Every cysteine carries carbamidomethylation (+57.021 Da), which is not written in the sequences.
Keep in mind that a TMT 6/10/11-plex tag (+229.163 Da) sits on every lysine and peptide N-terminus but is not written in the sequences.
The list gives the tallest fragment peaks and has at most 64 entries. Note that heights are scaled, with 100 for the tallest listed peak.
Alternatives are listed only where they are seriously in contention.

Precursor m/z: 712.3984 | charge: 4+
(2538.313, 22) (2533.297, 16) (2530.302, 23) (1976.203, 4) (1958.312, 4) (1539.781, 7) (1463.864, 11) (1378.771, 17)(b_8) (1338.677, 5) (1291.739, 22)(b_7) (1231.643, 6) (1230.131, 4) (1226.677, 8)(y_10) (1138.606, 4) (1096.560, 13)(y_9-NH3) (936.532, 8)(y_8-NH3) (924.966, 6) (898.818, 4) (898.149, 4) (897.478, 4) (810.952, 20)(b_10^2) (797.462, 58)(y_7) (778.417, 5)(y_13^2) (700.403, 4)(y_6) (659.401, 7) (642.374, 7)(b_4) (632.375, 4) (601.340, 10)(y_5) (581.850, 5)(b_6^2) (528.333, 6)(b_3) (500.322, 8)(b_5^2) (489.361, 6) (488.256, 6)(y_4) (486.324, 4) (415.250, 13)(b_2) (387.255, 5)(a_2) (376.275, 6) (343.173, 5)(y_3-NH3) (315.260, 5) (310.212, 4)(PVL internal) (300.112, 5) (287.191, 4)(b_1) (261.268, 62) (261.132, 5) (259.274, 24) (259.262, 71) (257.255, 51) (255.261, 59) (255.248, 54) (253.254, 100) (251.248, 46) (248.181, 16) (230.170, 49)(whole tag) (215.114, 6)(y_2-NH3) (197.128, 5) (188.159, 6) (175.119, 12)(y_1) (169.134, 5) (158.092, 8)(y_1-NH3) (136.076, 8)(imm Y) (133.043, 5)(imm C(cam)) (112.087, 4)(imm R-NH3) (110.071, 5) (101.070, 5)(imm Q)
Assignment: GQLNKYESLELCRPVLQQGR
Posterior probability: 99%
Competing matches: none
Calculated monoisotopic mass: 2845.5638 Da | Intensity explained: 33% | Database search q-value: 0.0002 | Species: Mytilus galloprovincialis | Neutral mass: 2845.564 Da | Stretches of unproven order: L9-E10, L11-R13, Q17-G19

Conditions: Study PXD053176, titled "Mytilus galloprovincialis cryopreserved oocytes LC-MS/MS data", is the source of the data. Species sampled: Mytilus galloprovincialis. The sample: material: oocytes; multiplexed conditions: seawater control, DMSO 1.5 M, ethylene glycol 1.5 M, each cryoprotectant with flash freezing or monitored slow freezing; fraction: 7. Proteins were subjected to digestion with trypsin. Instrument used: LTQ Orbitrap Elite.